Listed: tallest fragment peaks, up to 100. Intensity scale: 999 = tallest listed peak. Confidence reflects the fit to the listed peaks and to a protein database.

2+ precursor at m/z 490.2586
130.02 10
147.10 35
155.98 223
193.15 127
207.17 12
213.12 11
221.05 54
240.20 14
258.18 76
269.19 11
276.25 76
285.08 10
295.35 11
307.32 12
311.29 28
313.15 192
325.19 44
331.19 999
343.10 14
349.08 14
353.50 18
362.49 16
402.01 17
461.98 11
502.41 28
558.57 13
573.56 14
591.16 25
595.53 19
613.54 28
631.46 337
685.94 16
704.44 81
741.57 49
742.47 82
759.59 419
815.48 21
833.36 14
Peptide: SNFELLEK [70%]
Observed mass: 978.503 Da
What each peak is: {"147.10": "y1", "276.25": "y2", "502.41": "y4", "631.46": "y5", "704.44": "b6", "258.18": "y2-18", "613.54": "y5-18", "331.19": "b3-18", "815.48": "b7-18"}

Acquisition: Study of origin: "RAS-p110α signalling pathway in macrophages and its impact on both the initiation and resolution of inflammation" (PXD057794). Species of origin: Mus musculus. The study asks how disrupting RAS binding to the PI3K p110α subunit (Pik3ca RBD mutant) changes macrophage function during inflammation. Label-free secretome proteomics compared bone marrow-derived macrophages from wild-type and RBD-mutant mice, unstimulated or phagocytosing apoptotic LKR10 cells, with apoptotic LKR10 cells alone as a control. There were three biological replicates per group, each run in technical duplicate. Sample details: material: culture supernatant (secretome). The protease here was trypsin. Instrument = Q Exactive. Fragments were measured at unit resolution, so match them within 0.5 m/z.